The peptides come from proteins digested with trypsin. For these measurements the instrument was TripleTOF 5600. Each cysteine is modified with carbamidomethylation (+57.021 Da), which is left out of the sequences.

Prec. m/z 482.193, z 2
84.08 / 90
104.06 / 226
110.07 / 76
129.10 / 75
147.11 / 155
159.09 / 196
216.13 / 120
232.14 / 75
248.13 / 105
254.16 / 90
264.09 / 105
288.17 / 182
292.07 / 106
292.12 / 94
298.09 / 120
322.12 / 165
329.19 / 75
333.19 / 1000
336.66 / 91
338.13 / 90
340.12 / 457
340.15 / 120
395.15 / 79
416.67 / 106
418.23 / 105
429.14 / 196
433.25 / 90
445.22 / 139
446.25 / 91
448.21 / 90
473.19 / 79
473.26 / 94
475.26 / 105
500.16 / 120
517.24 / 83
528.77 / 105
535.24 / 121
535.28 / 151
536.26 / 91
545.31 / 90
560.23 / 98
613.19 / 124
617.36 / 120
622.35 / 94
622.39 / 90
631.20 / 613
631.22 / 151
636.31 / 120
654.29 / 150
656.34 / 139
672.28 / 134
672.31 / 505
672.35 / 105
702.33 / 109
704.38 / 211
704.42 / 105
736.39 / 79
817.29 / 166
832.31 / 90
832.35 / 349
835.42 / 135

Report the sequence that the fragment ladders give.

From precursor m/z 482.193 and charge 2+, the neutral mass comes to 962.371 Da.

Stepping through the y ions from the C-terminus, beginning from water plus a proton (19.018):
y1 147.11: +128.09 = K
y2 333.19: +186.08 = W
y3 448.21: +115.02 = D
y5 672.31: +224.10 = a gap that could be H + S
y6 832.35: +160.04 = C(+57.02)
Mass difference, last y ion to MH+: 131.03 = M

From a start of one proton (1.007), the b ions read from the N-terminal end:
b2 292.07: +291.06 = a gap that could be C(+57.02) + M
b3 429.14: +137.07 = H
b5 631.20: +202.06 = a gap that could be A + M, or D + S
b6 817.29: +186.09 = W
MH+ - H2O - last b ion: 128.08 = K

From b 429.14, y 448.21 and the neutral mass: 87.04 = S

Matched to MCHSDWK, 962.374 Da calc.

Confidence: secure
What each peak is: 147.11: y(1), 333.19: y(2), 448.21: y(3), 672.31: y(5), 336.66: y(5)++, 832.35: y(6), 416.67: y(6)++, 292.07: b(2), 429.14: b(3), 631.20: b(5), 817.29: b(6), 129.10: y(1)-H2O, 517.24: y(4)-H2O, 654.29: y(5)-H2O, 613.19: b(5)-H2O, 264.09: a(2), 473.19: precursor-H2O++, 322.12: internal HSD-H2O, 340.12: internal HSD, 500.16: internal CHSD, 84.08: Imm-K-NH3, 104.06: Imm-M, 110.07: Imm-H, 159.09: Imm-W